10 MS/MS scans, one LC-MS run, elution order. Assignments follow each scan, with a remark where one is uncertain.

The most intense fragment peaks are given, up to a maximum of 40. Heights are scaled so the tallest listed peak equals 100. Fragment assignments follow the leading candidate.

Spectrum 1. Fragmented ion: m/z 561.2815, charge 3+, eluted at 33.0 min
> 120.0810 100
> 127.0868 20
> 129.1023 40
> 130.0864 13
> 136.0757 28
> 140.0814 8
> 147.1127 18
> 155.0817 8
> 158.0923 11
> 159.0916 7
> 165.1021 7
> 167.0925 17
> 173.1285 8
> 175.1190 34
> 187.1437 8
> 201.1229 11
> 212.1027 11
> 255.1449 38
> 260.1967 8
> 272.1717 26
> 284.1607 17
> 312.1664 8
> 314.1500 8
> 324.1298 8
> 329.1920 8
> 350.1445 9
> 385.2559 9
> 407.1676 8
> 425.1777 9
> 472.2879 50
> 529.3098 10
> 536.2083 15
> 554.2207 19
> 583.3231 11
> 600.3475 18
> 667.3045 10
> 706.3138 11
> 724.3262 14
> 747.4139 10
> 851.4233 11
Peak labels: 175.1190: y1 | 272.1717: y2 | 385.2559: y3 | 472.2879: y4 | 600.3475: y5 | 747.4139: y6 | 425.1777: b3 | 554.2207: b4 | 667.3045: b5 | 724.3262: b6 | 158.0923: y1-NH3 | 255.1449: y2-NH3 | 583.3231: y5-NH3 | 407.1676: b3-H2O | 536.2083: b4-H2O | 706.3138: b6-H2O | 127.0868: GP-CO internal | 155.0817: GP internal | 173.1285: SL-CO internal | 201.1229: SL internal | 212.1027: PN internal | 120.0810: imm F
Matches:
- [Carbamidomethyl]-ETHELGPNFQSLPR [low]
- ETH[Carbamidomethyl]ELGPNFQSLPR [very low]
- E[Carbamidomethyl]THELGPNFQSLPR [very low]

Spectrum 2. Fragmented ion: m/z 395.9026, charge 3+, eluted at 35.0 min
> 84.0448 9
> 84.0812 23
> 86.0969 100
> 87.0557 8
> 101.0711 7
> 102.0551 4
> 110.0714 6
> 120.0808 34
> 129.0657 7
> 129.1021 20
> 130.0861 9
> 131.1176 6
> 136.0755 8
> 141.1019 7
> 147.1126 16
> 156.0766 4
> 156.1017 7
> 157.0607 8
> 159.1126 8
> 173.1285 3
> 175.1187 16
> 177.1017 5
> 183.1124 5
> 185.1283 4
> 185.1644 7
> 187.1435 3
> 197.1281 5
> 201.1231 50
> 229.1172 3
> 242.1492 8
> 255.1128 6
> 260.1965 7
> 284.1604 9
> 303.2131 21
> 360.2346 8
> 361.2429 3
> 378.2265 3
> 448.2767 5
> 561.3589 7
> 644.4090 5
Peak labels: nothing assigned
Matches: no reliable match

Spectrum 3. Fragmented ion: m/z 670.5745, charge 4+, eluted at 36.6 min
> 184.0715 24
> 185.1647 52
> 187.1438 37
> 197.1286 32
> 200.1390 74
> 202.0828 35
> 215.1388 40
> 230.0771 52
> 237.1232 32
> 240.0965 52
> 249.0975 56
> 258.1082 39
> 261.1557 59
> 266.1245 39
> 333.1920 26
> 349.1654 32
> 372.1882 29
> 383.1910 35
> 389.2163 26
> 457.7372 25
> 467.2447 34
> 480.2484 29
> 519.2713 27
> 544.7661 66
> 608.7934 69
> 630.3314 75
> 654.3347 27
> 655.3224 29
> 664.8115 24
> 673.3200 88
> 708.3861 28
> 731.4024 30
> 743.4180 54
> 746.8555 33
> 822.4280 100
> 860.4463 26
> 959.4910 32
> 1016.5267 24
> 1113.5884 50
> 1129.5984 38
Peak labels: 261.1557: y3 | 389.2163: y4 | 654.3347: y6 | 467.2447: b3 | 708.3861: b6 | 822.4280: b7 | 959.4910: b8 | 480.2484: b8++ | 544.7661: b9++ | 608.7934: b10++ | 673.3200: b11++ | 746.8555: b12++ | 372.1882: y4-NH3 | 383.1910: y7-NH3++ | 664.8115: b11-NH3++ | 258.1082: EQ internal | 266.1245: QH internal
Matches:
- RFYLAGNHEQEFLQ[Deamidated]YQHQQGGK [very low]
- RFYLAGNHEQEFLQYQ[Deamidated]HQQGGK [very low]
- RFYLAGNHEQEFLQYQHQQGGK at M+1 [very low]
- RFYLAGNHEQEFLQYQHQ[Deamidated]QGGK [very low]

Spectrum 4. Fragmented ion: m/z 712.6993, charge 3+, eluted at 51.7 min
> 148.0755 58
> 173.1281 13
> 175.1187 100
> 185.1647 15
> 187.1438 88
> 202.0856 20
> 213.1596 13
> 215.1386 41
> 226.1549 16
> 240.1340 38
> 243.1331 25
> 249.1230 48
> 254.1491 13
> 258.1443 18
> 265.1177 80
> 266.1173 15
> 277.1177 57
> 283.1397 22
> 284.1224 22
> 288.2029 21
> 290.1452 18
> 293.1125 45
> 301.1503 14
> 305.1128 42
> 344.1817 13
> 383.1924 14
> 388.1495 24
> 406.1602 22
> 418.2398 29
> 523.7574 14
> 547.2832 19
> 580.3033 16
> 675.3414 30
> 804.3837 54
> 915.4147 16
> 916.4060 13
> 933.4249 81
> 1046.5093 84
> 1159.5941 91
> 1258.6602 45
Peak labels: 175.1187: y1
Matches:
- FRQPQRALEIFEWMER [very low]
- [Carbamyl]-VVAIC[Carbamidomethyl]ALQNFVMNSRTNR [very low]

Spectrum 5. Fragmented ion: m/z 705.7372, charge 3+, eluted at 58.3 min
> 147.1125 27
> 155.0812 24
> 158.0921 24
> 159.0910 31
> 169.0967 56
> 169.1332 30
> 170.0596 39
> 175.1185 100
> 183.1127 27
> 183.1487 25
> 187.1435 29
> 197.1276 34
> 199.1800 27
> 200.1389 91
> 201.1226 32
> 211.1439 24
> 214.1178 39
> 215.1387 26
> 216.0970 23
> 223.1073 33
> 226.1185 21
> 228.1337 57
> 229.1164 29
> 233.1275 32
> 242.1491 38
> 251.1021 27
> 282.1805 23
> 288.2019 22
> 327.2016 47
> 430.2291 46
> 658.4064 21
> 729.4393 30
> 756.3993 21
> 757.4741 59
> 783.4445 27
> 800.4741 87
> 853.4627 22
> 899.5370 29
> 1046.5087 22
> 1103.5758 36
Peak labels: 175.1185: y1 | 288.2019: y2 | 658.4064: y5 | 729.4393: y6 | 800.4741: y7 | 899.5370: y8 | 251.1021: b2 | 1103.5758: b10 | 158.0921: y1-NH3 | 783.4445: y7-NH3 | 756.3993: b15-NH3++ | 223.1073: a2 | 214.1178: AAA internal | 242.1491: VAA internal | 282.1805: PAL internal | 327.2016: NLV internal
Matches:
- YSEVKPALTNLVAAAK[Carbamyl]QIR [low]

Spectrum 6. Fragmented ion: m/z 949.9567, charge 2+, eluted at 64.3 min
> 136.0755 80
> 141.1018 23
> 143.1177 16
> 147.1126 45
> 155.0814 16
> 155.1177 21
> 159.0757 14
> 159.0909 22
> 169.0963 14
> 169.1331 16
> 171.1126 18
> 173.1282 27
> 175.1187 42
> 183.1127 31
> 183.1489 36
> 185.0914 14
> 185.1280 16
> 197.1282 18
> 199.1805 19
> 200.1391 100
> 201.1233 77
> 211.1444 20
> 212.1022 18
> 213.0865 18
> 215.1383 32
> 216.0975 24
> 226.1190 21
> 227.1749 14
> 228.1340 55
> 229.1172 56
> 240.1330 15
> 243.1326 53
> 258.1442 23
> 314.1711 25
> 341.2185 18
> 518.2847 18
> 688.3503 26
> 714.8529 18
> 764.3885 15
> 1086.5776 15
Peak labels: 147.1126: y1 | 518.2847: y4 | 228.1340: b2 | 341.2185: b3 | 258.1442: y2-H2O | 200.1391: a2 | 314.1711: LEA internal | 136.0755: imm Y
Matches:
- NILEAAFNTDYEEIEK [very low]

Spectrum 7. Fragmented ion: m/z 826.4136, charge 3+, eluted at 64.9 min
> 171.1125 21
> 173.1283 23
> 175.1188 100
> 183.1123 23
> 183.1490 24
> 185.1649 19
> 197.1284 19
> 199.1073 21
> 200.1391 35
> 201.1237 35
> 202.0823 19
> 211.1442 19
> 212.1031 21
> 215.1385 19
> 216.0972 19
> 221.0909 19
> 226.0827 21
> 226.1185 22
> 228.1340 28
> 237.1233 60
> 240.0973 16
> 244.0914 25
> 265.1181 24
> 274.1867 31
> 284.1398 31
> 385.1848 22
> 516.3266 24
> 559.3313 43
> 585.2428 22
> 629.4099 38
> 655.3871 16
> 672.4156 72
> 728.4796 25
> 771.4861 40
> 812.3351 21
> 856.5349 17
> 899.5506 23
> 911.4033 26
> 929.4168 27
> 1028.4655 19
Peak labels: 175.1188: y1 | 274.1867: y2 | 559.3313: y4 | 672.4156: y5 | 771.4861: y6 | 899.5506: y7 | 199.1073: b2 | 385.1848: b3 | 929.4168: b8 | 655.3871: y5-NH3 | 812.3351: b7-H2O | 911.4033: b8-H2O | 171.1125: a2 | 200.1391: QV-CO internal | 202.0823: SN internal | 216.0972: NE-CO internal | 221.0909: YG internal | 226.0827: NE-H2O internal | 228.1340: QV internal | 244.0914: NE internal | 284.1398: PW internal | 585.2428: PWWD internal
Matches:
- TPWWDGSVVYGSNEQVLNK[Carbamyl]VR [high]
Modifications: carbamylation on K19

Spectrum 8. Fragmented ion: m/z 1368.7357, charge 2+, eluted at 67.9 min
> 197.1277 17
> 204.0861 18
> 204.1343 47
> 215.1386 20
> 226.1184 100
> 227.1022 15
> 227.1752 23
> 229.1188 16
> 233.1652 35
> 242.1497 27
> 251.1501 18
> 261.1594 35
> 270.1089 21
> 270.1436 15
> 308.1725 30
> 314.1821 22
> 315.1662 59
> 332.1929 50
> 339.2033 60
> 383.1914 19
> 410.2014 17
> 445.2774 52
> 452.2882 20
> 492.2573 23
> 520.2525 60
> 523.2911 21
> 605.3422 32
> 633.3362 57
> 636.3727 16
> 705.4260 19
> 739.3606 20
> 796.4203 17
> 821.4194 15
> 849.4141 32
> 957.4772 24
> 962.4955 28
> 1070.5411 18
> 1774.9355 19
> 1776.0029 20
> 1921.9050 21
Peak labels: 204.1343: y2 | 332.1929: y3 | 445.2774: y4 | 705.4260: y6 | 215.1386: b2 | 849.4141: b8 | 962.4955: b9 | 314.1821: y3-H2O | 315.1662: y3-NH3 | 197.1277: b2-H2O | 821.4194: a8 | 270.1089: PN[Deamidated]G internal | 308.1725: GLH internal | 339.2033: PQL internal | 383.1914: PN[Deamidated]GL internal | 410.2014: PSPQ internal | 452.2882: PQLI internal | 520.2525: PN[Deamidated]GLH internal | 523.2911: PSPQL internal | 633.3362: PN[Deamidated]GLHL internal | 636.3727: PSPQLI internal
Matches:
- TIDPN[Deamidated]GLHLPSYSPSPQLIFIIQGK [moderate]

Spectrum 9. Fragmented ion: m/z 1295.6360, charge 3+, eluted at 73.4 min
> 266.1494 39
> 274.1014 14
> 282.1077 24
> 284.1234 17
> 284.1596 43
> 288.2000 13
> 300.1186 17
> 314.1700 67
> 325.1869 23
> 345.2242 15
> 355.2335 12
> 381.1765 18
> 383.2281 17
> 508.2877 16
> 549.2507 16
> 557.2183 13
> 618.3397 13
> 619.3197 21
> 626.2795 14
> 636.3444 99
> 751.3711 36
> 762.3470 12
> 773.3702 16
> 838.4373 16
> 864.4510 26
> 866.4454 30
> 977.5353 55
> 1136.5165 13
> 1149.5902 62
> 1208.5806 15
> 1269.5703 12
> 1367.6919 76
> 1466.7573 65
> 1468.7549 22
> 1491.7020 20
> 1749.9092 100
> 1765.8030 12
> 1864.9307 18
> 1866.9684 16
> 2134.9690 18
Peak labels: 345.2242: y3 | 508.2877: y4 | 636.3444: y5 | 751.3711: y6 | 864.4510: y7 | 977.5353: y8 | 1149.5902: y10 | 1367.6919: y12 | 1466.7573: y13 | 1749.9092: y16 | 1864.9307: y17 | 314.1700: b3 | 866.4454: b9 | 1208.5806: b13 | 1491.7020: b16 | 2134.9690: b23 | 619.3197: y5-NH3 | 838.4373: a9 | 266.1494: PSV-H2O internal | 274.1014: DAS internal | 282.1077: DPS-H2O internal | 284.1234: PAD internal | 284.1596: PSV internal | 300.1186: DPS internal | 383.2281: PSVV internal | 557.2183: PADASD internal
Matches:
- LEAISTGGHPASSPADASDAALDPSVVAFGDLIDQYLGR at M+1 [high]
Modifications: none

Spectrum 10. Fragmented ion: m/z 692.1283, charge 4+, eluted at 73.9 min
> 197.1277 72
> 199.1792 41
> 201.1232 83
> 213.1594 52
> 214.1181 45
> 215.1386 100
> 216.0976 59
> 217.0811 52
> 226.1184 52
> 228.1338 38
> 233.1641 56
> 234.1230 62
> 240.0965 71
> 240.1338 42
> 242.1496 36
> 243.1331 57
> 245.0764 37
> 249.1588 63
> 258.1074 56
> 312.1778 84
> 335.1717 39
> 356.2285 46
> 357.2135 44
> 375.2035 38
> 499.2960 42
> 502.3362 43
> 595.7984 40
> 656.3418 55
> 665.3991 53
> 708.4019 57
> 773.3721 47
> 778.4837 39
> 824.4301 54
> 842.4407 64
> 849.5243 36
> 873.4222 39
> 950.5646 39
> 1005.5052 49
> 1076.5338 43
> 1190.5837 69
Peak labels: nothing assigned
Matches: unidentified

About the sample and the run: Digested with trypsin. The spectra were recorded with HCD fragmentation.